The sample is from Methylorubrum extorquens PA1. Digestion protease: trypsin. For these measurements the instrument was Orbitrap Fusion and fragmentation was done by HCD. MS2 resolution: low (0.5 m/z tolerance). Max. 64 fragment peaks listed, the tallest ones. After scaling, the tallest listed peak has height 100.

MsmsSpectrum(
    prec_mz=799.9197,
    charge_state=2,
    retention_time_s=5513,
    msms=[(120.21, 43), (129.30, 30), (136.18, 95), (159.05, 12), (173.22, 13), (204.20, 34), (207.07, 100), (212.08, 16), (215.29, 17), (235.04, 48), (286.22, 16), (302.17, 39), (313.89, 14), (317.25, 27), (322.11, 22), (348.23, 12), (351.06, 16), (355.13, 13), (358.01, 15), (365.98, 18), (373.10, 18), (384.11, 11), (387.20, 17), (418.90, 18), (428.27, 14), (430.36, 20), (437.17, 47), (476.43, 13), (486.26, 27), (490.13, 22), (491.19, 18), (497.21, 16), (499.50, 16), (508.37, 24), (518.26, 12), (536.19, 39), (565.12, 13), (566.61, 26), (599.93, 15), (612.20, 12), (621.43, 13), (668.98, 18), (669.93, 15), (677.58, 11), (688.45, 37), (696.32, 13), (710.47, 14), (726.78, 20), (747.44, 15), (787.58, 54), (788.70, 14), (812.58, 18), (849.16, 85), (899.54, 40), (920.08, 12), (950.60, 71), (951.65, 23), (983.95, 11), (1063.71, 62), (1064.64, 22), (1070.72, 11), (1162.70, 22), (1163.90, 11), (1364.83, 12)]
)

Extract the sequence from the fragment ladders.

The precursor is at m/z 799.9197, its charge is 2+, and its neutral mass is 1597.825 Da.

From the C-terminus, the y series, with water plus one proton (19.018) as its origin:
y2 204.20: +185.18 = possibly A + N, or G + K/Q
y3 317.25: +113.05 = L/I
y4 430.36: +113.11 = L/I
y6 688.45: +258.09 = maybe E + E
y7 787.58: +99.13 = V
y8 950.60: +163.02 = Y
y9 1063.71: +113.11 = L/I
y10 1162.70: +98.99 = V
y12 1364.83: +202.13 = possibly A + M, or D + S, or T + T
Whole peptide (MH+) minus the last y ion: 234.00 = possibly A + Y, or F + S, or H + P, or M(+15.99) + S

b series, reading in from the N-terminus, initial value a proton (1.007):
b2 235.04: +234.03 = possibly A + Y, or F + S, or H + P, or M(+15.99) + S
b3 322.11: +87.07 = S
b4 437.17: +115.06 = D
b5 536.19: +99.02 = V
b7 812.58: +276.39 = possibly E + F, or E + M(+15.99), or L/I + Y

What the steps support is <gap 234.03>SDVLYV<gap 258.09>LL<gap 185.18>; they leave the rest open. Mass does not tell L from I, so L stands for either.

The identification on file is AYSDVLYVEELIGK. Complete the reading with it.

The gap of 234.03 is AY, calculated 234.100.
The gap of 258.09 is EE, calculated 258.085.
The gap of 185.18 is GK, calculated 185.116.
Its calculated mass is 1597.824 Da, and the precursor gives 1597.825.

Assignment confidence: 0.99
Fragment annotation: {"y2 +GK": 204.20, "y3 +I": 317.25, "y4 +L": 430.36, "y6 +EE": 688.45, "y7 +V": 787.58, "y8 +Y": 950.60, "y9 +L": 1063.71, "y10 +V": 1162.70, "y12 +SD": 1364.83, "b2 +AY": 235.04, "b3 +S": 322.11, "b4 +D": 437.17, "b5 +V": 536.19, "b7 +LY": 812.58, "y1-H2O": 129.30, "b5-H2O": 518.26, "a2": 207.07, "a5": 508.37, "a6": 621.43, "imm. Y": 136.18, "y7 M+1": 788.70, "y8 M+1": 951.65, "y9 M+1": 1064.64, "y10 M+1": 1163.90}